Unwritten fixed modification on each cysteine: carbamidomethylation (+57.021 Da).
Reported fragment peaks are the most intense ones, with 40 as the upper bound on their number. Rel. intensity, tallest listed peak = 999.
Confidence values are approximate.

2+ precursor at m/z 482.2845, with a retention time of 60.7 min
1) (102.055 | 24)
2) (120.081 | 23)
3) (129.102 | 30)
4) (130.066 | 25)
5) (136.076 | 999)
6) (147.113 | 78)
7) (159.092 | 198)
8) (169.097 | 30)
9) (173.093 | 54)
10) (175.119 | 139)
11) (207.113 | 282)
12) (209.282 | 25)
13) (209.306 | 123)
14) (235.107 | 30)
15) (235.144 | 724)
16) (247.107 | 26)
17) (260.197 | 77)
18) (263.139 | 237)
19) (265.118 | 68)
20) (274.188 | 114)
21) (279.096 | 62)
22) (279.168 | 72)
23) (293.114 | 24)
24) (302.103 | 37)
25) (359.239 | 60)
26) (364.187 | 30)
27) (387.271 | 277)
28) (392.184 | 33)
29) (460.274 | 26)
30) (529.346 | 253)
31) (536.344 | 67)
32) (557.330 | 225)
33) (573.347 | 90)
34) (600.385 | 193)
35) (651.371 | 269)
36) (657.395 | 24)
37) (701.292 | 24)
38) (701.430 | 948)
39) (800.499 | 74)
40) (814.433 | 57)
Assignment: YVTAGIAIR (near certain, 99%)
Modified residues: none; Molecular formula: C44H74N12O12; Calculated mass: 962.5549 Da; Mass error: -0.5 ppm; Cleavages seen: 6 of 8; Species: Liquorilactobacillus hordei; Neutral mass: 962.554 Da
Peak identities:
- 136.076: imm Y
- 173.093: internal-TA
- 175.119: y1
- 235.144: a2
- 263.139: b2
- 359.239: y3
- 364.187: b3
- 529.346: y5
- 600.385: y6
- 701.430: y7
- 800.499: y8

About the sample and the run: Cultures TCA-precipitated, acetone washed, urea lysis with glass-bead disruption, DTT reduction, chloroacetamide alkylation, trypsin digestion, C18 desalting; nanoLC C18 120 min gradient on Q Exactive HF, data-dependent HCD, label-free. Sample details: organism: Liquorilactobacillus hordei; strain: TMW 1.1822; material: whole culture cells; treatment: none (single culture); time: 10 hour; medium: water kefir medium. Proteins were proteolysed with trypsin. Instrument and fragmentation method: Q Exactive HF, HCD.